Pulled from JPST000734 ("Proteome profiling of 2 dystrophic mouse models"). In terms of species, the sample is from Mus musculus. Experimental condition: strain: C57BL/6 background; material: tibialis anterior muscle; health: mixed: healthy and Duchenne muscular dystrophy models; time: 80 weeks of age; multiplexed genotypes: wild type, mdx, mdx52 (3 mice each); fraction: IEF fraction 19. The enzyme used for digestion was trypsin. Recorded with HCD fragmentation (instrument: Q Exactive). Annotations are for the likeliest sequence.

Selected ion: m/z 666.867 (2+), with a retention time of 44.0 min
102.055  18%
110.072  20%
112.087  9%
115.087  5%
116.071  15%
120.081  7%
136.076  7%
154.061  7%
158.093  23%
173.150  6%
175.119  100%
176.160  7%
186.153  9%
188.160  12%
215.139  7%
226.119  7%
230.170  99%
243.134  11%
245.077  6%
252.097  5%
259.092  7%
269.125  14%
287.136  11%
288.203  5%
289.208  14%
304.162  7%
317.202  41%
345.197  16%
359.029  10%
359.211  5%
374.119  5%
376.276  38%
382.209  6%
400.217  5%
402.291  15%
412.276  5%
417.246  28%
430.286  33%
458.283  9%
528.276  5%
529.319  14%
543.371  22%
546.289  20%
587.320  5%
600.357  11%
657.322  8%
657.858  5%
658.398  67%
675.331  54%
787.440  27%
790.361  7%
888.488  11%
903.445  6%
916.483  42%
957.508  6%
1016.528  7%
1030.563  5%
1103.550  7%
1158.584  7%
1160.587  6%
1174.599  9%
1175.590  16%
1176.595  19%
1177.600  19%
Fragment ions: 175.119 = y1 +R; 304.162 = y2 +Q[+0.9840]; 417.246 = y3 +L; 546.289 = y4 +E; 675.331 = y5 +E; 790.361 = y6 +D; 903.445 = y7 +L; 1016.528 = y8 +I; 317.202 = b1 +[+229.1629]-S; 430.286 = b2 +I; 543.371 = b3 +L; 658.398 = b4 +D; 787.440 = b5 +E; 916.483 = b6 +E; 158.093 = y1-NH3; 287.136 = y2-NH3; 400.217 = y3-NH3; 528.276 = y4-H2O; 657.322 = y5-H2O; 412.276 = b2-H2O; 289.208 = a1; 402.291 = a2; 888.488 = a6; 657.858 = p-H2O++; 215.139 = internal EL-CO; 243.134 = internal EL; 245.077 = internal DE; 259.092 = internal EE; 374.119 = internal DEE; 102.055 = immonium E; 112.087 = immonium R-NH3; 230.170 = intact tag
Sequence: [+229.1629]-SILDEELQ[+0.9840]R (0.99)
Formula: C54[13C]4H98N13[15N]O21; Calculated mass: 1331.7136 Da; Explained intensity: 68%; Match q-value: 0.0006; Protein: Plectin (Plec, Q9QXS1); Protein's organism: Mus musculus; Measured neutral mass: 1331.719 Da